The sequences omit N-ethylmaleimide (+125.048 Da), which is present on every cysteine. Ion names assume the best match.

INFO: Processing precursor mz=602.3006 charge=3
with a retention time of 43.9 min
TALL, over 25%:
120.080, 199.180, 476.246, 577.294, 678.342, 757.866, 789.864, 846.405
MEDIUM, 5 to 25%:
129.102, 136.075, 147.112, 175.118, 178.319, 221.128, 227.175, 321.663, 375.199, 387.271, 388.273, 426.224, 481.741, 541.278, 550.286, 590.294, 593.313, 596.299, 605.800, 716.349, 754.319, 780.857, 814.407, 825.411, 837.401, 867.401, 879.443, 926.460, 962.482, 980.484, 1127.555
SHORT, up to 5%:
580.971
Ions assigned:
175.118: y1 +R
375.199: y3 +AE
476.246: y4 +T
577.294: y5 +T
678.342: y6 +T
825.411: y7 +F
926.460: y8 +T
716.349: y12^2
789.864: y13^2 +M(+15.99)
846.405: y14^2 +L
227.175: b2 +IL
879.443: b7
980.484: b8 +T
1127.555: b9 +F
757.866: y13-CH4SO^2
780.857: y13-H2O^2
814.407: y14-CH4SO^2
837.401: y14-H2O^2
962.482: b8-H2O
481.741: b8-H2O^2
605.800: b10-H2O^2
199.180: a2
580.971: parent-CH4SO^3
596.299: parent-H2O^3
120.080: F immonium
136.075: Y immonium
Rank 1: ILM(+15.99)ERGYTFTTTAER
Est. probability: 99%
PTMs: oxidation on M3
Calculated mass: 1803.8825 Da
Precursor error: -1.4 ppm
Bonds covered: 10 of 14
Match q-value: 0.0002
Residues whose order the peaks leave open: E4-Y7, A13-E14

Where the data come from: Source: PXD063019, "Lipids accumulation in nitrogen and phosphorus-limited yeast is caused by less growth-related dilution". The study covers Yarrowia lipolytica and Rhodotorula toruloides. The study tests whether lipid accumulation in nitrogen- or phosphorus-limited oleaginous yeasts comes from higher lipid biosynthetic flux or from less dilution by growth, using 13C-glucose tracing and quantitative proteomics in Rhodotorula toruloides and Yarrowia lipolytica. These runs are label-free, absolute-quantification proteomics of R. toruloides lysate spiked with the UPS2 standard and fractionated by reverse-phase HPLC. Sample details: strain: IFO0880; material: cells; method: label-free data-dependent acquisition, Orbitrap Fusion Lumos. Cleavage enzyme: trypsin. How were the ions fragmented? By HCD.